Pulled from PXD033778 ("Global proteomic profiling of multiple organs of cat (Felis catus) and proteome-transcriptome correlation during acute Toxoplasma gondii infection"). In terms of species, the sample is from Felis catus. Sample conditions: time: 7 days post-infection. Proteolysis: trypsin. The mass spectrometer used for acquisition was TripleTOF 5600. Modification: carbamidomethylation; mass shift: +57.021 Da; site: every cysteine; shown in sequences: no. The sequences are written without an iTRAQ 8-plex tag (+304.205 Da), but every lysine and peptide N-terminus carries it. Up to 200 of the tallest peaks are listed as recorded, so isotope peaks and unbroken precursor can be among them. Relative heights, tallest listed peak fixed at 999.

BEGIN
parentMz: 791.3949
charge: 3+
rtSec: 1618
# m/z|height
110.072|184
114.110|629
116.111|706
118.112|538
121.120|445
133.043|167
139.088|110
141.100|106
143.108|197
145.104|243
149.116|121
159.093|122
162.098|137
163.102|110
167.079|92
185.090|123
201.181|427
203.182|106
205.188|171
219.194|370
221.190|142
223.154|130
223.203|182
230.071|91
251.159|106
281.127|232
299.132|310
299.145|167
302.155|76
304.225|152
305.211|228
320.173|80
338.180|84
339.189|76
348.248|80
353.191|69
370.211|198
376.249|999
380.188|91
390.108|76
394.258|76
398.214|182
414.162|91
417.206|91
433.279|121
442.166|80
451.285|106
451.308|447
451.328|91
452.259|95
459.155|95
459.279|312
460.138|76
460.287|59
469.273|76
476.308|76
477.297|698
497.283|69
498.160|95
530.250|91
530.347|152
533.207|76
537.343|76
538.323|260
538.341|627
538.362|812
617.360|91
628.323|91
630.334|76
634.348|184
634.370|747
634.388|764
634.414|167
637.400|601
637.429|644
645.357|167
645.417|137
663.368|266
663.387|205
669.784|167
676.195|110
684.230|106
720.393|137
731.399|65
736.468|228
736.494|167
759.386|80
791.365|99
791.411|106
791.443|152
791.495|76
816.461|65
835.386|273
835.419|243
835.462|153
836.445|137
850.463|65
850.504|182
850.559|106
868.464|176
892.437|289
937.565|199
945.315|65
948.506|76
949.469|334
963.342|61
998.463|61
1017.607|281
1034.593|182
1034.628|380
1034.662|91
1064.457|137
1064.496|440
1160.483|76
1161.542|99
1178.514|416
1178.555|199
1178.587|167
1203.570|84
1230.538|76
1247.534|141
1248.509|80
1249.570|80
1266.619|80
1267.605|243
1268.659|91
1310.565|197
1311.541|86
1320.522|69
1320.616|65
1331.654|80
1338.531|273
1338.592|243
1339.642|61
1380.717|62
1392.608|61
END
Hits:
  ATWGDGGDNCPSNVVSK - 99%
Mods: only the fixed ones; Formula: C86[13C]14H158N28[15N]2O34S; Precursor mass error: -2.5 ppm; Intensity explained: 37%; Bond coverage: 14 of 16; Source protein: Synaptosomal-associated protein (SNAP23, A0ABI7XRW0); Protein positions: 112-128; Taxon: Felis catus; Stretches of unproven order: S12-N13, S16-K17
Explained peaks:
mz,ion
114.110,tag reporter
116.111,tag reporter
118.112,tag reporter
121.120,tag reporter
133.043,Imm-C(cam)
159.093,Imm-W
305.211,whole tag
348.248,a1
376.249,b1
390.108,int. DNC
459.279,b2-H2O
460.287,b2-H2O M+1
477.297,b2
538.341,y2
637.429,y3
645.357,b3-H2O
663.368,b3
720.393,b4
736.494,y4
835.419,b5
892.437,b6
937.565,y6
949.469,b7
1017.607,y7-NH3
1034.628,y7
1064.496,b8
1178.555,b9
1338.592,b10